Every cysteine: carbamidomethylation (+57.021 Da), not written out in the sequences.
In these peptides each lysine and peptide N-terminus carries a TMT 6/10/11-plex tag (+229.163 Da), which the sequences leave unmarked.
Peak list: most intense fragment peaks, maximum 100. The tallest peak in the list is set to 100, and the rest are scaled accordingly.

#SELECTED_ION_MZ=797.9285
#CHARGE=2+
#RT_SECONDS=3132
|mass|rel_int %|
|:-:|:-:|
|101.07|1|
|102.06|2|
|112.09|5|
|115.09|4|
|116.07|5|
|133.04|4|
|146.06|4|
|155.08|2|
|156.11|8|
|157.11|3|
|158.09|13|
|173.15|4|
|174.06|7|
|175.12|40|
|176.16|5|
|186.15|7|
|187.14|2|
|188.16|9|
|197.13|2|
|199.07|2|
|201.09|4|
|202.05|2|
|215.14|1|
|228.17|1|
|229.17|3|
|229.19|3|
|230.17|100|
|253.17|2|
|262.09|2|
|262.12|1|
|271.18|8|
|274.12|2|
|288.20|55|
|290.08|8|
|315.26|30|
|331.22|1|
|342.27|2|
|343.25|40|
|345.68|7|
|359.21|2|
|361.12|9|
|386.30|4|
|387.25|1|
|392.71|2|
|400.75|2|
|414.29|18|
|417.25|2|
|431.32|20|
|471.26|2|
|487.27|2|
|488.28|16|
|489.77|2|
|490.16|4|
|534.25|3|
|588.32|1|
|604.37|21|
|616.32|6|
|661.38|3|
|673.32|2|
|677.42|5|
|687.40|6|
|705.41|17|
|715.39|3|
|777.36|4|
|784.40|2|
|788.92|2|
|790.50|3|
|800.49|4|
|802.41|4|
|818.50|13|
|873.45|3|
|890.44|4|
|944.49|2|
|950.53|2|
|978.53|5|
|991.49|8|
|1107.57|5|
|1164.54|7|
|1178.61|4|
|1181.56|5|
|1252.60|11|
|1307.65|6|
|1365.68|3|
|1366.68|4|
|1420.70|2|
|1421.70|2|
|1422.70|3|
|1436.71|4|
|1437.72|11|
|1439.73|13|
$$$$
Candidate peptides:
  LAW(kyn)TICEAELR | 90%
Bonds covered: 10 of 10; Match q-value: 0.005; From protein: Titin (Ttn, A2ASS6); Species: Mus musculus; Measured neutral mass: 1593.842 Da
Fragment matches: y1 at 175.12; y2 at 288.20; y3 at 417.25; y4 at 488.28; y6 at 777.36; y7 at 890.44; y8 at 991.49; y9 at 1181.56; y10 at 1252.60; b1 at 343.25; b2 at 414.29; b3 at 604.37; b4 at 705.41; b5 at 818.50; b6 at 978.53; b7 at 1107.57; b8 at 1178.61; b9 at 1307.65; y1-H2O at 157.11; y1-NH3 at 158.09; y2-NH3 at 271.18; y4-NH3 at 471.26; y9-NH3 at 1164.54; b4-H2O at 687.40; b5-H2O at 800.49; a1 at 315.26; a2 at 386.30; a4 at 677.42; a5 at 790.50; a6 at 950.53; p-H2O^2 at 788.92; internal TI-CO at 187.14; internal TI-H2O at 197.13; internal EA at 201.09; internal TI at 215.14; internal CE-CO at 262.09; internal AW(kyn) at 262.12; internal IC at 274.12; internal CE at 290.08; internal CEA at 361.12; internal CEAE at 490.16; imm. E at 102.06; imm. R-NH3 at 112.09; imm. C(cam) at 133.04; intact tag at 230.17

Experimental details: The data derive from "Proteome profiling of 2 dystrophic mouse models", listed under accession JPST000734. Species of origin: Mus musculus. The sample was digested using trypsin. Peptides were fragmented with HCD and the spectra were recorded on Q Exactive.